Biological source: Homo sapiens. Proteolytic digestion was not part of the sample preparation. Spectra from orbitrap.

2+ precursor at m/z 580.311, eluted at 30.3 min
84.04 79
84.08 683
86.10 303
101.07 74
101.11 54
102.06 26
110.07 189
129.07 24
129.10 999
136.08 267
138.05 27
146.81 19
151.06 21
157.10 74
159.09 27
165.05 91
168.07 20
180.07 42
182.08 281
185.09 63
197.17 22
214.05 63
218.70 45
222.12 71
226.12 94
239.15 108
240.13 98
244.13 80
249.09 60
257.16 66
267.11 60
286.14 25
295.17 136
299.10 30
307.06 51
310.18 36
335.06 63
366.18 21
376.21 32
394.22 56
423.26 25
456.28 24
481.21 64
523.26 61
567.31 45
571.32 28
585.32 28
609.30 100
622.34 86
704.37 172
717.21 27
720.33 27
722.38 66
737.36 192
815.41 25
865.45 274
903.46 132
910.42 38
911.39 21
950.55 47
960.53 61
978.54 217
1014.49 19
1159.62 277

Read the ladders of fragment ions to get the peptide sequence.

The precursor appears at m/z 580.311 with charge 2+; its neutral mass is 1158.607 Da.

y ions, from the C-terminus, starting at water plus a proton (19.018):
y1 182.08: +163.06 = Y
y2 295.17: +113.09 = L/I
y3 423.26: +128.09 = K
y? 903.46: +480.20 = a stretch of undetermined residues
Interval from the last y ion to the full peptide (MH+): 256.15 = a gap, perhaps K + Q

b fragments, read from the N-terminus, starting with one proton (1.007):
b2 257.16: +256.15 = a gap, perhaps K + Q
b3 394.22: +137.06 = H
b4 523.26: +129.04 = E
b5 622.34: +99.08 = V
b6 737.36: +115.02 = D
b7 865.45: +128.09 = K
b8 978.54: +113.09 = L/I
The gap from the last b ion to the whole peptide (MH+, less water) is 163.06, which corresponds to Y

Combined: [256.15]HEVDKLY. These steps give only the mass of each gap. L is written for L/I.

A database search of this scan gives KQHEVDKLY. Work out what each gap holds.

256.15 = KQ (calculated 256.154)
Calculated mass 1158.603 Da; observed 1158.607 Da.

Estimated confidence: near certain, 99%
Labelled peaks: 84.04 imm(E-H2O); 84.08 imm(K-NH3); 86.10 imm(L/I); 101.07 imm(Q); 101.11 a1; 102.06 imm(E); 110.07 imm(H); 136.08 imm(Y); 182.08 y1; 239.15 b2-H2O; 240.13 b2-NH3; 244.13 internal DK; 257.16 b2; 267.11 internal HE; 295.17 y2; 310.18 y5-H2O++; 366.18 internal HEV; 376.21 b3-H2O; 394.22 b3; 423.26 y3; 456.28 internal VDKL; 481.21 internal HEVD; 523.26 b4; 622.34 b5; 720.33 b6-NH3; 737.36 b6; 865.45 b7; 903.46 y7; 950.55 a8; 960.53 b8-H2O; 978.54 b8; 1014.49 y8-NH3; 1159.62 p